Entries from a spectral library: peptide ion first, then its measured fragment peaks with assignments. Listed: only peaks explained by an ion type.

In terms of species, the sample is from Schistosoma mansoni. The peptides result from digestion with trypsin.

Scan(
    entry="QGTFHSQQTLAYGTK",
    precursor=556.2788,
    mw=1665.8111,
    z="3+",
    peaks=[(129.102, 100, "y1-H2O"), (136.075, 79, "immonium Y"), (120.081, 63, "immonium F"), (147.113, 49, "y1"), (130.086, 36, "y1-NH3"), (539.280, 33, "y5"), (468.246, 28, "y4"), (305.183, 22, "y3"), (1181.573, 17, "b11-H2O"), (248.160, 15, "y2"), (554.231, 14, "b5-NH3"), (769.333, 13, "b7-NH3"), (658.294, 12, "b6"), (652.366, 9, "y6")]
)
Probability correct: 0.99

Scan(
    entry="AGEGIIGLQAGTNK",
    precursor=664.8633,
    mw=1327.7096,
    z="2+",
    peaks=[(901.513, 100, "y9"), (788.426, 100, "y8"), (400.219, 47, "a5"), (187.071, 27, "GE internal"), (315.130, 26, "b4"), (490.263, 25, "y5"), (419.224, 22, "y4"), (129.066, 19, "b2"), (428.214, 18, "b5"), (244.093, 16, "GEG internal"), (102.055, 14, "immonium E"), (601.296, 13, "y6-NH3"), (101.072, 12, "a2"), (618.321, 12, "y6"), (129.102, 11, "y1-H2O"), (1071.613, 11, "y11"), (258.109, 10, "b3"), (261.156, 10, "y2"), (410.204, 10, "b5-H2O"), (731.408, 7, "y7"), (299.171, 5, "GLQ internal"), (147.114, 4, "y1"), (884.488, 4, "y9-NH3"), (284.197, 3, "GII internal"), (771.405, 3, "y8-NH3"), (473.239, 3, "y5-NH3"), (242.151, 3, "LQ internal"), (230.114, 2, "a3")]
)
Probability correct: 0.99

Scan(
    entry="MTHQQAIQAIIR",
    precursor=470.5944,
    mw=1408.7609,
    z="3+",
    peaks=[(600.383, 100, "y5"), (472.324, 65, "y4"), (697.310, 53, "b6"), (175.119, 34, "y1"), (583.356, 32, "y5-NH3"), (110.072, 25, "immonium H"), (626.271, 21, "b5"), (713.466, 20, "y6"), (101.071, 19, "immonium Q"), (401.288, 19, "y3"), (104.053, 15, "immonium M"), (288.203, 14, "y2"), (498.213, 12, "b4"), (271.177, 10, "y2-NH3"), (313.188, 8, "QAI internal"), (370.154, 6, "b3"), (680.284, 6, "b6-NH3"), (239.114, 6, "TH internal"), (266.125, 6, "HQ internal"), (200.103, 5, "QA internal"), (669.318, 4, "a6"), (172.108, 3, "QA-CO internal"), (112.087, 3, "immonium R-NH3"), (465.223, 3, "HQQA internal"), (810.387, 3, "b7"), (394.184, 3, "HQQ internal"), (784.503, 2, "y7")]
)
Probability correct: 0.99

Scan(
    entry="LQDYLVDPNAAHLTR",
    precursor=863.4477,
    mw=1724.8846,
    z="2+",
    peaks=[(879.479, 100, "y8"), (994.503, 19, "y9"), (1093.571, 16, "y10"), (357.176, 15, "b3"), (175.119, 13, "y1"), (136.075, 11, "immonium Y"), (242.149, 9, "b2"), (244.092, 7, "QD internal"), (279.097, 7, "DY internal"), (1484.750, 6, "y13"), (392.182, 6, "DYL internal"), (1206.664, 6, "y11"), (407.155, 5, "QDY internal"), (277.154, 5, "YL internal"), (251.102, 4, "DY-CO internal"), (520.241, 4, "b4"), (225.122, 4, "b2-NH3"), (604.319, 3, "PNAAHL internal"), (216.097, 3, "QD-CO internal"), (340.149, 2, "b3-NH3"), (249.159, 2, "YL-CO internal"), (389.251, 2, "y3"), (212.103, 2, "PN internal")]
)
Probability correct: 0.99